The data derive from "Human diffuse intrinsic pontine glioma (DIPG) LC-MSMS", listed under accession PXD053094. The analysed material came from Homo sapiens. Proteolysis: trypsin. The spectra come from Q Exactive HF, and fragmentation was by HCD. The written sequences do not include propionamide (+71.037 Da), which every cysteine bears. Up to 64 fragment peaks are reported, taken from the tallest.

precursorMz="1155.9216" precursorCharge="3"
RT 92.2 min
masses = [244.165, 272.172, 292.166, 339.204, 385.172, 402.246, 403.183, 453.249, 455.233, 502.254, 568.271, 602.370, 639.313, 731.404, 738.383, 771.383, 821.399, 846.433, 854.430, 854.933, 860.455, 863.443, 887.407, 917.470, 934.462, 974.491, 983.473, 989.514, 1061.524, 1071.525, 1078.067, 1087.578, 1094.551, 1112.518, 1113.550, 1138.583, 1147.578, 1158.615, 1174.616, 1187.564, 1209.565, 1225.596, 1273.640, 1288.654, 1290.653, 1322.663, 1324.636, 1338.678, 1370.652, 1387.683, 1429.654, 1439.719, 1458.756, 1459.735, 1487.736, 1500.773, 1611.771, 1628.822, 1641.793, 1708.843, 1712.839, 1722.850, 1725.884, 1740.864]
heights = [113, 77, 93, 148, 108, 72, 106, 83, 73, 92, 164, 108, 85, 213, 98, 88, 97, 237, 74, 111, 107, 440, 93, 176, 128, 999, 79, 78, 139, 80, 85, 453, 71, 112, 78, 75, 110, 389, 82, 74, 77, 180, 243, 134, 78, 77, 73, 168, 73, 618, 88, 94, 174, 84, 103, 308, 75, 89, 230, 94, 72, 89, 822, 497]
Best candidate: YKYPSVACEILTSDVPQINDALGADESLLNR
Chance of being right: 99%
Not ruled out: n/a
Modifications: only the fixed ones; Elemental formula: C151H241N39O52S; Explained intensity: 74%; From protein: Serine/threonine-protein phosphatase 6 regulatory subunit 1 (PPP6R1, Q9UPN7); Taxon: Homo sapiens
Explained peaks: y9 974.491, y16 1725.884, y13 1387.683, b15 1740.864, y10 1087.578, y16^2+ 863.443, y11 1158.615, y14 1500.773, y12 1273.640, y7 846.433, b14 1641.793, y6 731.404, b10 1225.596, y8 917.470, b11 1338.678, int. PQIND 568.271, int. PQI 339.204, b9 1112.518, y16-NH3^2+ 854.933, y5 602.370, int. TSDV 403.183, b6 738.383, b14^2+ 821.399, y16-NH3 1708.843, b12 1439.719, b2 292.166, y15 1628.822, b15-H2O 1722.850, b5 639.313, int. PQIN 453.249, b8 983.473, y16-H2O^2+ 854.430, y13-NH3 1370.652, b3 455.233, y3 402.246